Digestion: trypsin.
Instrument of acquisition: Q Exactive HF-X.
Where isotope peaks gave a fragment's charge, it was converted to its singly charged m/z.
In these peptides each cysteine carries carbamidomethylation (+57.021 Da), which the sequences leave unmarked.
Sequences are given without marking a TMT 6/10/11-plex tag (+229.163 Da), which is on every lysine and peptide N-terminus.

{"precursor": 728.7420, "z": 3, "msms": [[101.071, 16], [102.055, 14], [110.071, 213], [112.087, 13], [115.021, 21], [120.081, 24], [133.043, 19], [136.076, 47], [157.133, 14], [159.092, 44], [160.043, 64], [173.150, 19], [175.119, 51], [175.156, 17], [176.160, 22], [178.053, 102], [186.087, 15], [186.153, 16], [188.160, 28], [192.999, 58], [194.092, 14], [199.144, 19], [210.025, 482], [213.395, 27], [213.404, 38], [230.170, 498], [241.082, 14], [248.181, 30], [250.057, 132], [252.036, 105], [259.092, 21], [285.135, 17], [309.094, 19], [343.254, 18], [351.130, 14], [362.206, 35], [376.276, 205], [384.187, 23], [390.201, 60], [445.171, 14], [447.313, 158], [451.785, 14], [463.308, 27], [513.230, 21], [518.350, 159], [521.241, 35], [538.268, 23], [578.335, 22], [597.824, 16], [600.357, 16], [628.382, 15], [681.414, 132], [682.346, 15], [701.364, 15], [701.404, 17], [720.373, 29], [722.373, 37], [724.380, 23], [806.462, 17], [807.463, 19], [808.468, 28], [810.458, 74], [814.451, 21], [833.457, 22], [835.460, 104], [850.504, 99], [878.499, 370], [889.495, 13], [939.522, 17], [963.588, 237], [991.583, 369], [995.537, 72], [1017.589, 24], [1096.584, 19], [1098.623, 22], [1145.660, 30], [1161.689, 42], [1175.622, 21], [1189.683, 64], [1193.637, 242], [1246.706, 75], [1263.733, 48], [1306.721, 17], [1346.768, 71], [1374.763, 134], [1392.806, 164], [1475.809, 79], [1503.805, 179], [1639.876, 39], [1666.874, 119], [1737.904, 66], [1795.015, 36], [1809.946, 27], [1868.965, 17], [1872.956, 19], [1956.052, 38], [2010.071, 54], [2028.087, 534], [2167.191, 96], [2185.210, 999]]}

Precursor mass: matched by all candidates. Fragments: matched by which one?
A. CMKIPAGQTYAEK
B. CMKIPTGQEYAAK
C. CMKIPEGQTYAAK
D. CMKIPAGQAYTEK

B, i.e. CMKIPTGQEYAAK. Matches (b and y ions) = 9 for A, 20 for B, 15 for C and 9 for D.

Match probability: 0.99
Peak identities:
ion	m/z
y1+	376.28
y2+	447.31
y3+	518.35
y4+	681.41
y5+	810.46
y7+	995.54
y8+	1096.58
y9+	1193.64
y10+	1306.72
y12+	1795.02
b1+	390.20
b2+	521.24
b3+	878.50
b4+	991.58
b6+	1189.68
b7+	1246.71
b8+	1374.76
b9+	1503.81
b10+	1666.87
b11+	1737.90
y9-H2O+	1175.62
y12-NH3++	889.50
a1+	362.21
a3+	850.50
a4+	963.59
a6+	1161.69
a8+	1346.77
a9+	1475.81
internal-PTGQ	384.19
internal-PTGQE	513.23
imm(Q)	101.07
imm(E)	102.06
imm(C(cam))	133.04
imm(Y)	136.08
cleaved tag	230.17